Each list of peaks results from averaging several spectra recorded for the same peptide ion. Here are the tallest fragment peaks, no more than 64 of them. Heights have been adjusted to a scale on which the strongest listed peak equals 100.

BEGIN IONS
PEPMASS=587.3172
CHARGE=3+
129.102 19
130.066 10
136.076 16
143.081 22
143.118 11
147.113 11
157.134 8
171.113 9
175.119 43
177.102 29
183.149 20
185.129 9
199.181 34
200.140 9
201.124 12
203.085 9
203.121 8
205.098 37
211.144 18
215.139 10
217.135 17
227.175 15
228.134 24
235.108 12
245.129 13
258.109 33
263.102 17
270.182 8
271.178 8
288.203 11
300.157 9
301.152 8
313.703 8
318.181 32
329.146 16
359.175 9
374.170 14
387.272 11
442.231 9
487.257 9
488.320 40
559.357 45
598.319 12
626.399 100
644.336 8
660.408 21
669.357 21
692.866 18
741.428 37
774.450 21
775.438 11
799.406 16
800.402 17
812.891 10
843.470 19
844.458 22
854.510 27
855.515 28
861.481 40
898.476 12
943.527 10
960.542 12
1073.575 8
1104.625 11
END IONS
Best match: AADALK(fo)AMVSNTATVLR - 99%
PTMs: formylation on K6
Calculated monoisotopic mass: 1758.9298 Da
Explained intensity: 40%
Protein match: Magnesium-transporting ATPase, P-type 1 (mgtA, P0ABB8)
Residues: 145-161
Species: Escherichia coli
Order taken from the database: none
Ion assignments:
559.357	y5+
175.119	y1+
861.481	y8+
488.320	y4+
258.109	b3+
844.458	y8-NH3+
143.081	b2+
660.408	y6+
669.357	b7+
774.450	y7+
843.470	y8-H2O+
800.402	b8+
329.146	b4+
374.170	int. SNTA
960.542	y9+
598.319	b6+
288.203	y2+
387.272	y3+
943.527	y9-NH3+
300.157	int. DAL
442.231	b5+
359.175	int. K(fo)AM
301.152	a4+
271.178	y2-NH3+
1073.575	y10-H2O+

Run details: Sample from Escherichia coli. Fragmentation used: HCD.